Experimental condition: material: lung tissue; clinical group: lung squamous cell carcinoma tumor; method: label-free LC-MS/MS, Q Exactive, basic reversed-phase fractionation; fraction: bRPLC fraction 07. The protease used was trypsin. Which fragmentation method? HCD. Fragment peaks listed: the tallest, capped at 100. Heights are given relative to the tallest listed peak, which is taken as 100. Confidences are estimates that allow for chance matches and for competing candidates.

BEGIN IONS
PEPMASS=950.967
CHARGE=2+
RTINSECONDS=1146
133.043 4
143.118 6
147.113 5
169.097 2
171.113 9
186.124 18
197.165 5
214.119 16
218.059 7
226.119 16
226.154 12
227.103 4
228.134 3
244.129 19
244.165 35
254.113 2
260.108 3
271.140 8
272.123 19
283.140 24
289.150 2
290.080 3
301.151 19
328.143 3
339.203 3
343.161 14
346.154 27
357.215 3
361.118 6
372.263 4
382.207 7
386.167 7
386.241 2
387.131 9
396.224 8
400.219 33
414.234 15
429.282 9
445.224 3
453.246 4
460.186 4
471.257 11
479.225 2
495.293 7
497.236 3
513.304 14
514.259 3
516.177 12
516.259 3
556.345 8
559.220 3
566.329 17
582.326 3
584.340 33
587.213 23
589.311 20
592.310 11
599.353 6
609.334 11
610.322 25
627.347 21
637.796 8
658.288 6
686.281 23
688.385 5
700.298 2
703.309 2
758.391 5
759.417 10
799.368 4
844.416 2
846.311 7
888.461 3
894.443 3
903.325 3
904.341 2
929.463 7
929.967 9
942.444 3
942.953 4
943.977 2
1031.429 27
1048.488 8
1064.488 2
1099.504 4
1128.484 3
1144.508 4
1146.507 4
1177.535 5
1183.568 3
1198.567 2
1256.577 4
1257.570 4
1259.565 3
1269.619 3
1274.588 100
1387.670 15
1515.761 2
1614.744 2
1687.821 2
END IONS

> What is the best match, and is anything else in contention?
(carb)-AVGDKLPEC(cam)EAVC(cam)GKPK (99%)

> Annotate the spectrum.
133.043 = imm(C(cam)); 147.113 = y(1); 186.124 = a(2); 214.119 = b(2); 226.154 = y(2)-H2O; 244.165 = y(2); 271.140 = b(3); 272.123 = internal VGD; 301.151 = internal GDK; 346.154 = internal C(cam)GK; 357.215 = internal DKL; 361.118 = internal C(cam)EA; 372.263 = y(3); 386.167 = b(4); 387.131 = internal PEC(cam); 400.219 = internal VGDK; 414.234 = internal GDKL; 429.282 = y(4); 445.224 = internal VC(cam)GK; 460.186 = internal C(cam)EAV; 497.236 = b(5)-NH3; 514.259 = b(5); 516.177 = internal PEC(cam)E; 587.213 = internal PEC(cam)EA; 589.311 = y(5); 599.353 = a(6); 609.334 = b(6)-H2O; 610.322 = b(6)-NH3; 627.347 = b(6); 637.796 = y(11) 2+; 686.281 = internal PEC(cam)EAV; 688.385 = y(6); 758.391 = y(13) 2+; 759.417 = y(7); 844.416 = y(15) 2+; 888.461 = y(8); 942.444 = parent-NH3 2+; 942.953 = parent-NH3 2+ M+1; 1048.488 = y(9); 1177.535 = y(10); 1256.577 = y(11)-H2O; 1257.570 = y(11)-NH3; 1274.588 = y(11); 1387.670 = y(12); 1515.761 = y(13); 1687.821 = y(15)

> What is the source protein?
Haptoglobin (HP, P00738), residues 137 to 153 (not unique: other genes encoding it, 1).